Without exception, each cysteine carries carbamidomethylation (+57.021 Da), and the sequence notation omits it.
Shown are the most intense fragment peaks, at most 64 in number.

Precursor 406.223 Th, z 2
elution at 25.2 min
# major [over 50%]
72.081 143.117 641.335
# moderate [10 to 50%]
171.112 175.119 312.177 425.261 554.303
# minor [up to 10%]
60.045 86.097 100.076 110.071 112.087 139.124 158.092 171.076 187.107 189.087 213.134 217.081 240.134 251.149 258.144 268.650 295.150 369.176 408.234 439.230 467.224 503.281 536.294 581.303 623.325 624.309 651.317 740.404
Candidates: {"AVSEIHR": "99%"}
Chemical formula: C34H58N12O11; Theoretical neutral mass: 810.4348 Da; Bond coverage: 6 of 6; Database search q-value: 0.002; Peptide ends: one end was not made by the enzyme
Explained peaks: [(60.045, "imm S"), (72.081, "imm V"), (86.097, "imm L/I"), (110.071, "imm H"), (112.087, "imm R-NH3"), (143.117, "a2"), (158.092, "y1-NH3"), (171.112, "b2"), (175.119, "y1"), (187.107, "internal-VS"), (189.087, "internal-SE-CO"), (217.081, "internal-SE"), (240.134, "b3-H2O"), (251.149, "internal-IH"), (258.144, "b3"), (268.650, "y4-H2O++"), (295.150, "y2-NH3"), (312.177, "y2"), (369.176, "b4-H2O"), (408.234, "y3-NH3"), (425.261, "y3"), (467.224, "internal-SEIH"), (536.294, "y4-H2O"), (554.303, "y4"), (623.325, "y5-H2O"), (624.309, "y5-NH3"), (641.335, "y5"), (740.404, "y6")]

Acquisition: The biological source of the sample is Schistosoma mansoni. Recorded for this sample: material: esophageal fragment of adult worm; time: adult, 45 days after mouse infection. The digest was prepared with trypsin. Instrument of acquisition: Q Exactive HF.